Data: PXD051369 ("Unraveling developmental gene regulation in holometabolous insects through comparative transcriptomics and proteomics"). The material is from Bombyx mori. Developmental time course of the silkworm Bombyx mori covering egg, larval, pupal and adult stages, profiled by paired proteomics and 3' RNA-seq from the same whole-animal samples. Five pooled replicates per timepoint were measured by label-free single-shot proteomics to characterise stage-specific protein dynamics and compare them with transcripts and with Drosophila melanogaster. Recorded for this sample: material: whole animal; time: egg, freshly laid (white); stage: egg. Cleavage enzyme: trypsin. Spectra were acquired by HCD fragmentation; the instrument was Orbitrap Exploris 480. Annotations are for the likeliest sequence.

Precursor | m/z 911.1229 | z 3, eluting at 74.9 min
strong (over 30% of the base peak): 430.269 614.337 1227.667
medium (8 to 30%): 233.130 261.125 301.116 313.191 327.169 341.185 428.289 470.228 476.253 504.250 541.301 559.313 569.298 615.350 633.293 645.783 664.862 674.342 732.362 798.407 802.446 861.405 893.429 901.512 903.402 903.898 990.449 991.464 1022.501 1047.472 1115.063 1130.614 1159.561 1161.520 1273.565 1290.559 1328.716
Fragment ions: y4 430.269; y5 559.313; y6 674.342; y8 901.512; y10 1130.614; y11 1227.667; y11^2 614.337; y12 1328.716; y12^2 664.862; b2 261.125; b5 504.250; b6 633.293; b7 732.362; b8 861.405; b9 990.449; b10 1047.472; b11 1161.520; b12 1290.559; y5-18 541.301; a2 233.130; a5 476.253; internal-EGN 301.116; internal-PTQ 327.169; internal-PSGV 341.185; internal-KDEP 470.228; internal-PSGVEV 569.298
Putative IDs:
- YPSGVEVEEGNELTPTQVKDEPSVK - 0.55
- PYSGVEVEEGNELTPTQVKDEPSVK - 0.40
Precursor neutral mass: 2730.347 Da